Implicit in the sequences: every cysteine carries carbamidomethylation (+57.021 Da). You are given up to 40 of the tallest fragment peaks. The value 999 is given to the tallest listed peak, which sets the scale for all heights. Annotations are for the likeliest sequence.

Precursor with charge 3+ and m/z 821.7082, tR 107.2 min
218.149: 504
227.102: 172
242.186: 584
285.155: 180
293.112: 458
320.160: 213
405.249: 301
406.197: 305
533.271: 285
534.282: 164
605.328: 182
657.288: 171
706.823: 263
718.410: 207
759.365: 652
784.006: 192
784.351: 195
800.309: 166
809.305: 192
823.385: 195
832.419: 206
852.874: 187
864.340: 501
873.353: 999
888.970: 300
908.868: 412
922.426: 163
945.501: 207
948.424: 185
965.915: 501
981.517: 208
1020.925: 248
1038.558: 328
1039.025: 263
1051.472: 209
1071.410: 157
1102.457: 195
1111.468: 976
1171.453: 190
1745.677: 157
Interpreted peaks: y2+ = 218.15 | y4+ = 533.27 | y6+ = 759.37 | y7+ = 922.43 | y8+ = 1051.47 | y10++ = 657.29 | y14++ = 873.35 | y15++ = 908.87 | y18++ = 1111.47 | y19+++ = 784.01 | b2+ = 242.19 | b3+ = 405.25 | b6+ = 718.41 | b12++ = 706.82 | b14++ = 852.87 | b16++ = 965.92 | y14-H2O++ = 864.34 | y17-H2O++ = 1020.93 | y18-H2O++ = 1102.46 | int. PE = 227.10 | int. YE = 293.11 | int. YEL = 406.20
Call: LKYELAPPEAFDEYPEWEAK with a calcium ion in place of two protons (+37.947 Da) (unlocalised) (prob. 90%)
Source protein: Aminopeptidase (BATR1942_04990, A0ABM5LW09)
Location: 67-86
Measured neutral mass: 2462.103 Da

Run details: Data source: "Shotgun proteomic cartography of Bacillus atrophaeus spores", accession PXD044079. Species sampled: Bacillus atrophaeus ATCC 9372. Sample details: strain: ATCC 9372; material: spores; extract: SDS-PAGE single band, trypsin digest. Enzymatic digestion was performed using trypsin. What were the spectra measured on? Q Exactive HF.